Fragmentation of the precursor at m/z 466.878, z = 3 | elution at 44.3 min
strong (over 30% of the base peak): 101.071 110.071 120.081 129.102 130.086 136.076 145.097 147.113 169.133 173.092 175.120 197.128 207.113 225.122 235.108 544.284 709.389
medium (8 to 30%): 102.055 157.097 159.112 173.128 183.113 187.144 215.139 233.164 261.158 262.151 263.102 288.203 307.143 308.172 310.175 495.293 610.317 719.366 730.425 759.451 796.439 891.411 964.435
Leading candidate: TADFAEDKDVC(cam)K 0.80
Fragment ions: {"imm. E": 102.055, "imm. F": 120.081, "y1-18": 129.102, "y1-17": 130.086, "a2": 145.097, "y1": 147.113, "b2": 173.092, "y2": 307.143, "y8": 964.435}

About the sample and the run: This one is from Mus musculus. Experimental condition: material: whole brain lysate immunoprecipitate; treatment: anti-Gαo IP, GDP; dose: 100 µM nucleotide; extract: gel plug in-gel tryptic digest. The protease here was trypsin. Analysis was carried out on Q Exactive Plus.